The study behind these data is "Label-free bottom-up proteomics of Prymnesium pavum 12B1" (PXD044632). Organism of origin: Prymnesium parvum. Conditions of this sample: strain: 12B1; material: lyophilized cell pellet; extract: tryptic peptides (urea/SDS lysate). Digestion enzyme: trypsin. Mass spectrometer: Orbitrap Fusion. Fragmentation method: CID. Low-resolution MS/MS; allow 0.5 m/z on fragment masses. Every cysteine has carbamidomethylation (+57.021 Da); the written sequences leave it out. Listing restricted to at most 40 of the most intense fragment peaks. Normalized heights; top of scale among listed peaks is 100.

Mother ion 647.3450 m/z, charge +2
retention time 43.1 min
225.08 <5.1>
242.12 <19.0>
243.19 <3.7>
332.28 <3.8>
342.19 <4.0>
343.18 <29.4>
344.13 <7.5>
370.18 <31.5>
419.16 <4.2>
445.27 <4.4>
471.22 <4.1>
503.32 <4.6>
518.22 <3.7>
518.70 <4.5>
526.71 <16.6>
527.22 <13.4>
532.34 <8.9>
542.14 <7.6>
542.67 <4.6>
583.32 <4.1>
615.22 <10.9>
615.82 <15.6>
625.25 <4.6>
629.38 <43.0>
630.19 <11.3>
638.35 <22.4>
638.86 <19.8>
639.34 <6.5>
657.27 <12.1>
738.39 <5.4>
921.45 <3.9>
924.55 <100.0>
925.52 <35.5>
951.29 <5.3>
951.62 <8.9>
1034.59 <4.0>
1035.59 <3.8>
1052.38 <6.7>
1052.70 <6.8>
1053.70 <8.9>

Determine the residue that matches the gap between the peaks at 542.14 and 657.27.
Spacing 115.13 -> aspartate (D), residue mass 115.03.

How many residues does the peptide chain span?
It contains 12 residues.

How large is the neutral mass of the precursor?
The m/z less the proton mass (1.00728), all multiplied by 2, is 1292.675 Da.

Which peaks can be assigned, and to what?
b2-NH3	225.08
b2	242.12
a3	342.19
y3	343.18
b3	370.18
y4	471.22
y10^2+	526.71
y5	542.14
precursor-H2O^2+	638.35
y6	657.27
y9	924.55
y9 13C	925.52
b9	951.62
y10-H2O	1034.59
y10	1052.70

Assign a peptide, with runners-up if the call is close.
LQQPGLDAQPAR (confidence 99%)

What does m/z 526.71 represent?
m/z 526.71 is labelled y10^2+, which refers to the last 10 residues (QPGLDAQPAR), charge 2+.

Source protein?
NUP160 middle TPR domain-containing protein (AB1Y20_005330, A0AB34J3Y9), residues 1095 to 1106.